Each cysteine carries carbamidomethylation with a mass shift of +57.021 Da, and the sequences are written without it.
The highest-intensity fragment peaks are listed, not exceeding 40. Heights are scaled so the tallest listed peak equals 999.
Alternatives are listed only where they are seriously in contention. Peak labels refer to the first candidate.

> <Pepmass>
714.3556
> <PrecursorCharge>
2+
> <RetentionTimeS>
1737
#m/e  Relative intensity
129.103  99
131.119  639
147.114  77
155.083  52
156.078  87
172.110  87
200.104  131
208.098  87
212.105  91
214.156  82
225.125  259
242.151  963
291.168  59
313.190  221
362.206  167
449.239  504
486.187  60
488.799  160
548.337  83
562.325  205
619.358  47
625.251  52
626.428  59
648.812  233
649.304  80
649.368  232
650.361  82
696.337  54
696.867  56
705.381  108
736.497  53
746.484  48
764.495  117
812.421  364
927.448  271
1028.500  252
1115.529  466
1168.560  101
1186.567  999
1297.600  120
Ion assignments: 147.114: y1 +K; 291.168: y3 +GS; 362.206: y4 +A; 449.239: y5 +S; 562.325: y6 +I; 812.421: y8 +YS; 927.448: y9 +D; 1028.500: y10 +T; 1115.529: y11 +S; 1186.567: y12 +A; 242.151: b2 +IQ; 313.190: b3 +A; 129.103: y1-H2O; 1168.560: y12-H2O; 1297.600: y13-NH3; 648.812: y13-H2O++; 649.304: y13-NH3++; 225.125: b2-NH3; 214.156: a2; 172.110: int QA-CO; 200.104: int QA
Rank 1: IQASTDYSISAGSK
Certainty: 99%
Runners-up: n/a
Theoretical neutral mass: 1426.6940 Da
Precursor mass error: +1.9 ppm
Matched intensity: 73%
Bond coverage: 10 of 13
Protein's organism: Trichoplusia ni
Precursor neutral mass: 1426.697 Da
Order not fixed by the main ion series: I1-Q2, Y7-S8, G12-S13

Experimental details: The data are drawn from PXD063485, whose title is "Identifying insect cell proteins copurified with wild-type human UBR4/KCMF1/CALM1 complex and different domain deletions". Source species: Trichoplusia ni. Proteins were cut into peptides with trypsin. Spectra were recorded on Orbitrap Exploris 480 using HCD fragmentation.